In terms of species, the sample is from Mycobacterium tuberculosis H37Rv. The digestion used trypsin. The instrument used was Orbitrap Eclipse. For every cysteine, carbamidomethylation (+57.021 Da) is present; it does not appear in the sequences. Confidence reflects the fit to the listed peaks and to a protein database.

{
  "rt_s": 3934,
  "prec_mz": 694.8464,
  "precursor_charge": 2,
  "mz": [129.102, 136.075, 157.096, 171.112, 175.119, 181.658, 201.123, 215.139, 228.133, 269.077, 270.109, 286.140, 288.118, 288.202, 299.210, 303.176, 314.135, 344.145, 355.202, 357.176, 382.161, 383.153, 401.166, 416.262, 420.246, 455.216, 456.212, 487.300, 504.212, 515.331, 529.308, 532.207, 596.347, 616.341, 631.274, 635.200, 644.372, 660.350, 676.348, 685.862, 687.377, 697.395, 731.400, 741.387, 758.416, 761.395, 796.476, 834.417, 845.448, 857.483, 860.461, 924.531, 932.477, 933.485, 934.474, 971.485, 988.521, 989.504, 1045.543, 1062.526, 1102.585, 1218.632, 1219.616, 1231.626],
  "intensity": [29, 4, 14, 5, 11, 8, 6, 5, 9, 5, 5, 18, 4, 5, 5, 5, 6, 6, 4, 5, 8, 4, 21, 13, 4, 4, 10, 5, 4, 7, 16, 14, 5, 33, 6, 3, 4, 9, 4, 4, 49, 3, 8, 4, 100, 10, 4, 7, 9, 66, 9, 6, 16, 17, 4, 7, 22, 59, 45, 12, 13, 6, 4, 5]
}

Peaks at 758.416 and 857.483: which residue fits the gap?
The residue mass of valine (V) is 99.068, which matches the gap of 99.067.

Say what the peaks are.
171.11  int(IG)
175.12  y1
344.15  b3
383.15  b4-18
401.17  b4
504.21  a5
529.31  y5
532.21  b5
616.34  y6
631.27  b6
687.38  y7
741.39  y8-17
758.42  y8
857.48  y9
988.52  y10
1045.54  y11

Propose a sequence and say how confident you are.
DDIGMVAASPVASR (secure, 99%)
Looks chimeric with: GVELGSNSEVGALR, 2+, precursor 694.36. Ions: b2 157.10, b3 286.14, y2 288.20, y4 416.26, y5 515.33, y6 644.37, y7 731.40, y8 845.45, y9 932.48, y10 989.50, y11 1102.59, y12 1231.63